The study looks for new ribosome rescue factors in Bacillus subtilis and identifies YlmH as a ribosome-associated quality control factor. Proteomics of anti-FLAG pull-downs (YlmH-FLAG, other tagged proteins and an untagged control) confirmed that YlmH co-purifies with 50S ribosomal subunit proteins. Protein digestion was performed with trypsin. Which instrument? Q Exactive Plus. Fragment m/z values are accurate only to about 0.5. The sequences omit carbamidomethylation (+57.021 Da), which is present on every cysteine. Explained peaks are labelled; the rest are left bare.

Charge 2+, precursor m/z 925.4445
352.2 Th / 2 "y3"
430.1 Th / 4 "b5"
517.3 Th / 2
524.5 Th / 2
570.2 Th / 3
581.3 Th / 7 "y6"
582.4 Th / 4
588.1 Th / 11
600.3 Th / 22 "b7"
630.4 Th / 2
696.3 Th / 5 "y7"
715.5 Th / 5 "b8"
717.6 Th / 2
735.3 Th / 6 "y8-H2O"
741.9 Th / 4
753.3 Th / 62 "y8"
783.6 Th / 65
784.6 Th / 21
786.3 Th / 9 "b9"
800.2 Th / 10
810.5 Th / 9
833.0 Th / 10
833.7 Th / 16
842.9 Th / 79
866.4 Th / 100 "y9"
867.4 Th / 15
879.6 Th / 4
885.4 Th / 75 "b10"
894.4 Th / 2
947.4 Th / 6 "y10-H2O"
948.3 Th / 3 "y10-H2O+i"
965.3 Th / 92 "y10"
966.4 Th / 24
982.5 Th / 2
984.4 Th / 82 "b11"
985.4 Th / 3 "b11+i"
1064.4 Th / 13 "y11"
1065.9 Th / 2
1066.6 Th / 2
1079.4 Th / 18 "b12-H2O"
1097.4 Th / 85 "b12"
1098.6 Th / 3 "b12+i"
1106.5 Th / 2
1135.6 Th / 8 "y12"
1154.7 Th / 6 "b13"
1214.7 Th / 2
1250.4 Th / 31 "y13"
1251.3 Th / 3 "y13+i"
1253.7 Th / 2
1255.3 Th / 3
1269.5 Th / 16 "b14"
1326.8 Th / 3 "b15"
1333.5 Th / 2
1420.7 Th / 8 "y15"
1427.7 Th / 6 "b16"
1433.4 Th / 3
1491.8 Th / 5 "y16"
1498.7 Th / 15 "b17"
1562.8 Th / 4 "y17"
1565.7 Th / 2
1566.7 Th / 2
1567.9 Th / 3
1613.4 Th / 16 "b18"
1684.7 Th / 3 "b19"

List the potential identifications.
TADAAGLDAVVLGDGTADAF
Reliability: 0.99

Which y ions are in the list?
y3, y6, y7, y8, y9, y10, y11, y12, y13, y15, y16 and y17.

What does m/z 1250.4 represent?
m/z 1250.4 corresponds to y13, i.e. the last 13 residues (DAVVLGDGTADAF), charge 1+.